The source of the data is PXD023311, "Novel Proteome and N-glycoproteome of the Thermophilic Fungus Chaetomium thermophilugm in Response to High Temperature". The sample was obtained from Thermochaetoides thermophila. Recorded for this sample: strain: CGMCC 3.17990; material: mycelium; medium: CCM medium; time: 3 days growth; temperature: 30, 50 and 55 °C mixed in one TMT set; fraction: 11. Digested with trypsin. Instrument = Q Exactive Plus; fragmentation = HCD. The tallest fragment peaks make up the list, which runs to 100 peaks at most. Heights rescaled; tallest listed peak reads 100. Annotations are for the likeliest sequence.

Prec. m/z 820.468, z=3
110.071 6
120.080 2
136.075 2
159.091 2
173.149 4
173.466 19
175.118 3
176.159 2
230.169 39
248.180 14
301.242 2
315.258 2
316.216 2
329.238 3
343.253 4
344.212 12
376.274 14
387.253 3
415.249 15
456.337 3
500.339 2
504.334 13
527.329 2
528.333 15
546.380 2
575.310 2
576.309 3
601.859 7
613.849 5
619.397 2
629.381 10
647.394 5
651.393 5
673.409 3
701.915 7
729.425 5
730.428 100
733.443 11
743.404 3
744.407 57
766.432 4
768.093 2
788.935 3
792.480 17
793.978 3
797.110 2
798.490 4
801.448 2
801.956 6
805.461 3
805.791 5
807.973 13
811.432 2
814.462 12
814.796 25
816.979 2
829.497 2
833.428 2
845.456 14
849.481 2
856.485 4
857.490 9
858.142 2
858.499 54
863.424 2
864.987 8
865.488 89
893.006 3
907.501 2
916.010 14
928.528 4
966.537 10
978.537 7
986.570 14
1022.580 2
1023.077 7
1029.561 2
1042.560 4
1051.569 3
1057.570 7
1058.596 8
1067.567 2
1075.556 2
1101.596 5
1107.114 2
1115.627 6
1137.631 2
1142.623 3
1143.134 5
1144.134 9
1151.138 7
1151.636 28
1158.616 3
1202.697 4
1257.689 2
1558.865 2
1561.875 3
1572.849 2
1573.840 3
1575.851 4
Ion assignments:
* 376.274 = y1 +K[TMT6plex]
* 504.334 = y2 +Q
* 730.428 = y4 +PE
* 845.456 = y5 +D
* 601.859 = y6++ +K[TMT6plex]
* 651.393 = y7++ +V
* 701.915 = y8++ +T
* 766.432 = y9++ +E
* 801.956 = y10++ +A
* 858.499 = y11++ +L
* 916.010 = y12++ +N[Deamidated]
* 966.537 = y13++ +T
* 1023.077 = y14++ +L
* 1058.596 = y15++ +A
* 344.212 = b1 +[TMT6plex]-N
* 415.249 = b2 +A
* 528.333 = b3 +L
* 629.381 = b4 +T
* 744.407 = b5 +N[Deamidated]
* 857.490 = b6 +L
* 928.528 = b7 +A
* 1057.570 = b8 +E
* 1158.616 = b9 +T
* 1257.689 = b10 +V
* 807.973 = b11++ +K[TMT6plex]
* 865.488 = b12++ +D
* 978.537 = b14++ +PE
* 1042.560 = b15++ +Q
* 907.501 = y12-NH3++
* 856.485 = b12-H2O++
* 316.216 = a1
* 387.253 = a2
* 500.339 = a3
* 829.497 = a6
* 814.462 = precursor-H2O+++
* 814.796 = precursor-NH3+++
* 673.409 = int(TVK[TMT6plex]D)
* 230.169 = cleaved tag
Peptide matches: {"[TMT6plex]-NALTN[Deamidated]LAETVK[TMT6plex]DPEQK[TMT6plex]": "99%"}
Mods: a TMT 6/10/11-plex tag on the N-terminus, deamidation on N5, a TMT 6/10/11-plex tag on K11 and a TMT 6/10/11-plex tag on K16; Monoisotopic mass: 2458.3888 Da; Share of listed intensity explained: 68%; Bond coverage: 14 of 15; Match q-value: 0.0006